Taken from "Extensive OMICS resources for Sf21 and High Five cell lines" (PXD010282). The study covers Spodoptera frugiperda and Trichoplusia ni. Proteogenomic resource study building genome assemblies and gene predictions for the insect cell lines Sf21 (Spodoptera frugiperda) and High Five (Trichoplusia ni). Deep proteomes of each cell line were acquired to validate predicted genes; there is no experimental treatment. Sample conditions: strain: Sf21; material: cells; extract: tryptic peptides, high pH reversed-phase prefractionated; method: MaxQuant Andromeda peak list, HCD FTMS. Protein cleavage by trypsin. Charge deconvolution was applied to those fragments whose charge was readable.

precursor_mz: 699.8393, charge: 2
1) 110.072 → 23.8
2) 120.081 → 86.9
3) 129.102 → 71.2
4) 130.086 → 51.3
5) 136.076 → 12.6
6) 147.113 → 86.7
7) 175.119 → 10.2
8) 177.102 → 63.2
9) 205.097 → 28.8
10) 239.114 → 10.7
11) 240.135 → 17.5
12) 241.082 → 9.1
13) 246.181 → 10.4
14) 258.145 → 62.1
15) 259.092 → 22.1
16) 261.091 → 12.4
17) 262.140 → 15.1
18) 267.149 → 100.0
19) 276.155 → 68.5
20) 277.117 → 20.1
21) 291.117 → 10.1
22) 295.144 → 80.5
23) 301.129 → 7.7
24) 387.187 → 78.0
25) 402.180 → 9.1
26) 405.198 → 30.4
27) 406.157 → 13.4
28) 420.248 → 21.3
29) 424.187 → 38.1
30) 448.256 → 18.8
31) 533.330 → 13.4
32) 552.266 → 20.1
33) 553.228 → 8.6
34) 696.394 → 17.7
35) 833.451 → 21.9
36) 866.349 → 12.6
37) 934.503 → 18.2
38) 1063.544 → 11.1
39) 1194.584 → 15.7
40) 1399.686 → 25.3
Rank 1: GFMETHYISSVK [99%]
Modifications: none
Theoretical neutral mass: 1397.6649 Da
Precursor mass error: -0.6 ppm
Cleavages seen: 9 of 11
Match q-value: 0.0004
Identified fragments:
110.072 → immonium H
120.081 → immonium F
129.102 → y1-H2O
130.086 → y1-NH3
136.076 → immonium Y
147.113 → y1
177.102 → a2
205.097 → b2
246.181 → y2
402.180 → int. THY
420.248 → y4
533.330 → y5
696.394 → y6
833.451 → y7
866.349 → b7
934.503 → y8
1063.544 → y9
1194.584 → y10